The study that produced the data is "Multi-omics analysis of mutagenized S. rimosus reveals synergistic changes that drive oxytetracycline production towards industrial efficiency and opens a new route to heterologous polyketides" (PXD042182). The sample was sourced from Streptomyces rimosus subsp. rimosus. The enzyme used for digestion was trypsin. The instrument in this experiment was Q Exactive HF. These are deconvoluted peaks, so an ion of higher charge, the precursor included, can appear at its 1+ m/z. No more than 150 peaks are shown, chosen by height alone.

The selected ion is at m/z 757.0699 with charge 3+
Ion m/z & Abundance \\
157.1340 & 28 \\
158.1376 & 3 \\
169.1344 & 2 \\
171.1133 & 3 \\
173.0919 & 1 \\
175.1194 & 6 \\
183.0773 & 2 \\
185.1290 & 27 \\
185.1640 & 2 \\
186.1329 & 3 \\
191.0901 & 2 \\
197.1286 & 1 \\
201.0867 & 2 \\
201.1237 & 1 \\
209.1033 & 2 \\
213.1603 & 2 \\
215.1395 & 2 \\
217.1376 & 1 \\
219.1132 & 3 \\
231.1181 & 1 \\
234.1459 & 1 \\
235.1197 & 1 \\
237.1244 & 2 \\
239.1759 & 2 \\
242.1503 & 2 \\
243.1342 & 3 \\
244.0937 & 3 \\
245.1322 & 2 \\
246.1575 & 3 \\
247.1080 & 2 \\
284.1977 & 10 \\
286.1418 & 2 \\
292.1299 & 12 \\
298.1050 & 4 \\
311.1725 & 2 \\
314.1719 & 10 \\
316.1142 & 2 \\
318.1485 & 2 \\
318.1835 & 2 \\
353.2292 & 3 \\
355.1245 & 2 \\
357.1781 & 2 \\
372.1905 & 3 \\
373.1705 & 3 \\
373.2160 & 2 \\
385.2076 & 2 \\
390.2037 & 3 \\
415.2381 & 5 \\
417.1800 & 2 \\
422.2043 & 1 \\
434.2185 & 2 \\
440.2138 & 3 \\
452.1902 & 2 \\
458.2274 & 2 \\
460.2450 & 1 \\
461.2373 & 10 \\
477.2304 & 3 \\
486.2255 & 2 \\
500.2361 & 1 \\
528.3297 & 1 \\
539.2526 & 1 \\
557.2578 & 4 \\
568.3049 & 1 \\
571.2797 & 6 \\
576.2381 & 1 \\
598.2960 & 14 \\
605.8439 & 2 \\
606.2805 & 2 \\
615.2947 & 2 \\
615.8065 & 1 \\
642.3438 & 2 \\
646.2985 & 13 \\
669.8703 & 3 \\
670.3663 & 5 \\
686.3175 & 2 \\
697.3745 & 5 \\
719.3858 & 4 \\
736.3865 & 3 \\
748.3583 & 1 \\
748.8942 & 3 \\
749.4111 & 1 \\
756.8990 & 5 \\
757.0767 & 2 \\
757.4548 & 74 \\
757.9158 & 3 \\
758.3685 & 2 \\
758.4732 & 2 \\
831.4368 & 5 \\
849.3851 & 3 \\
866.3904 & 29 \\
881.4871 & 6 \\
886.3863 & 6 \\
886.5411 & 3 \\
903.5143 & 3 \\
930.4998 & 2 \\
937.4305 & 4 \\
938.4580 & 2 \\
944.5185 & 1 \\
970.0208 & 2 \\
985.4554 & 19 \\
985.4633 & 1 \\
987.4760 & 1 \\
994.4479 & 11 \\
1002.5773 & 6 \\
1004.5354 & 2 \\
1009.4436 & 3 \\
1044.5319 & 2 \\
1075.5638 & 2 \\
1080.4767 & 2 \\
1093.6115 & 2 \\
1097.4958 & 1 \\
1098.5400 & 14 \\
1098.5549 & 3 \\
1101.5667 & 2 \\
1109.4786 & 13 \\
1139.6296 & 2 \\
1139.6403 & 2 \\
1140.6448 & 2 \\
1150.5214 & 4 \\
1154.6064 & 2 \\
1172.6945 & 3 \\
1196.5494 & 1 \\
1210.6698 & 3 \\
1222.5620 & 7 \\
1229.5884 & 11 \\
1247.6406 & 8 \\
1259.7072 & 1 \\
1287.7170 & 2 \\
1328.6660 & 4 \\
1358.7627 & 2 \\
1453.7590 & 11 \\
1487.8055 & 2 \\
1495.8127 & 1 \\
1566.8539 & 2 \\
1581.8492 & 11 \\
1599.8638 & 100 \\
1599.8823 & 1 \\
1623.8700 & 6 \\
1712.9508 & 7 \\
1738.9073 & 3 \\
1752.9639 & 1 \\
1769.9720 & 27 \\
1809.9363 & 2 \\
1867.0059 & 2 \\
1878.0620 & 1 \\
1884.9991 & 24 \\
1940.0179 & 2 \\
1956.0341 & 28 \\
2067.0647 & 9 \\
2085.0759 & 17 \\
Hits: {"ALEADGIPVRPGPDALVHAQDK": "99%"}
PTMs: none; Formula: C99H161N29O32; Calculated mass: 2268.1862 Da; Cleavages seen: 12 of 21; Source protein: N5-carboxyaminoimidazole ribonucleotide synthase (purK, A0ABY3Z505); Measured neutral mass: 2268.188 Da; Stretches of unproven order: A1-L2, P8-R10, P11-D14, A15-V17, D21-K22
Labelled peaks: 390.2037 y3, 461.2373 y4, 598.2960 y5, 881.4871 y8, 1247.6406 y12, 1599.8638 y15, 1712.9508 y16, 1769.9720 y17, 1884.9991 y18, 1956.0341 y19, 2085.0759 y20, 185.1290 b2, 314.1719 b3, 385.2076 b4, 500.2361 b5, 557.2578 b6, 1004.5354 b20++, 372.1905 y3-H2O, 373.1705 y3-NH3, 1075.5638 y10-H2O, 615.8065 y12-NH3++, 1581.8492 y15-H2O, 2067.0647 y20-H2O, 539.2526 b6-H2O, 157.1340 a2, 757.0767 precursor+++, 169.1344 internal PV-CO, 171.1133 internal GI, 173.0919 internal EA-CO, 183.0773 internal EA-H2O, 185.1640 internal LV-CO, 197.1286 internal PV, 201.0867 internal EA, 209.1033 internal HA, 213.1603 internal LV, 215.1395 internal LE-CO, 243.1342 internal LE, 244.0937 internal QD, 284.1977 internal ALV, 286.1418 internal DGI, 298.1050 internal EAD-H2O, 316.1142 internal EAD, 353.2292 internal PVR, 357.1781 internal ADGI, 452.1902 internal HAQD, 158.1376 a2 13C, 186.1329 b2 13C